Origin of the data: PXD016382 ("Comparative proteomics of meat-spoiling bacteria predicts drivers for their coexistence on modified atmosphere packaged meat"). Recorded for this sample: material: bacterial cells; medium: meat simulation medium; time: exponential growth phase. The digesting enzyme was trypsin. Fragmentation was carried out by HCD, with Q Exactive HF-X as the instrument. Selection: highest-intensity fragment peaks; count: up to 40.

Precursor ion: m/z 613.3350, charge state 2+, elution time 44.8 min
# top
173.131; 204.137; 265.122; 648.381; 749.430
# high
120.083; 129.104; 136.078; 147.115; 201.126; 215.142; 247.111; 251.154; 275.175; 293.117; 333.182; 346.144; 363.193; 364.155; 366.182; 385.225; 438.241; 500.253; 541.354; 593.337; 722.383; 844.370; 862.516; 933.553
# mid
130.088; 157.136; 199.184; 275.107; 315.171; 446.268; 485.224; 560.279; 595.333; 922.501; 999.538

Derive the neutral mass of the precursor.
Computed: 1224.655 Da. Method: (m/z − 1.00728) × 2.

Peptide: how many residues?
10 residues in total.

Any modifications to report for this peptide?
No, nothing to report.

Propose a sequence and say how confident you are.
1. EYAITPLYQK (0.99)

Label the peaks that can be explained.
129.104 is y(1)-H2O, 130.088 is y(1)-NH3, 136.078 is imm. Y, 147.115 is y(1), 215.142 is int IT, 265.122 is a(2), 275.107 is b(2)-H2O, 275.175 is y(2), 293.117 is b(2), 346.144 is b(3)-H2O, 364.155 is b(3), 438.241 is y(3), 560.279 is b(5)-H2O, 648.381 is y(5), 749.430 is y(6), 862.516 is y(7), 933.553 is y(8)
Probably co-isolated: M(ox)SHISTGGGASLEFIEGK [z=3] - 204.137 is y(2), 333.182 is y(3), 446.268 is y(4), 485.224 is b(4), 593.337 is y(5), 722.383 is y(6), 844.370 is b(9), 922.501 is y(8)